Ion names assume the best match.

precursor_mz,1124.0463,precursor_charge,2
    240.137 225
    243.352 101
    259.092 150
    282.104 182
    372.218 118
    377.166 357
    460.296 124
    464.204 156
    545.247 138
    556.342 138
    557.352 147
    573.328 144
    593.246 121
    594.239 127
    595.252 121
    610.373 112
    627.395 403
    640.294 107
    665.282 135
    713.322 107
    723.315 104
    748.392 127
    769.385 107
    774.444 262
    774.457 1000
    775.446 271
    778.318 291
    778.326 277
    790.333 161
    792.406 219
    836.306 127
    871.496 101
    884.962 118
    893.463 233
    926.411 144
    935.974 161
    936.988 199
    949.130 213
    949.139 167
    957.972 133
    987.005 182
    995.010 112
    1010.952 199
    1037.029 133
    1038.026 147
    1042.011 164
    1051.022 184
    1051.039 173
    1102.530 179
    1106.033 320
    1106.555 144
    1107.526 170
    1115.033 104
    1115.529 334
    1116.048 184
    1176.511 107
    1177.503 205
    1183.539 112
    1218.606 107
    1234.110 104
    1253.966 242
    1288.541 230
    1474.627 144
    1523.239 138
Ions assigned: {"377.166": "y(3)+ +TQE", "464.204": "y(4)+ +S", "593.246": "y(5)+ +E", "778.318": "y(7)+ +NA", "1176.511": "y(11)+", "556.342": "b(6)+", "627.395": "b(7)+ +A", "774.457": "b(8)+ +F", "871.496": "b(9)+ +P", "792.406": "b(16)++", "935.974": "b(19)++ +AES", "259.092": "y(2)-NH3+", "1288.541": "y(12)-NH3+", "1042.011": "b(21)-NH3++", "1115.033": "parent-H2O++", "1115.529": "parent-NH3++"}
Proposed peptides: {"ALKGSVAFPAENGVQNAESTQE": 0.90}
Modifications: none
Chemical formula: C95H151N27O36
Error: -1.5 ppm
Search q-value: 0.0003
Residues the ladder does not order: A1-V6, A10-E11, N12-Q15, T20-E22

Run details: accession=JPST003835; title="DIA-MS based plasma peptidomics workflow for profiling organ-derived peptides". The analysed material came from Mus musculus. Sample conditions: material: hippocampus; extract: endogenous peptide extract. No enzymatic digestion preceded the measurement of these peptides. These spectra were measured on timsTOF HT.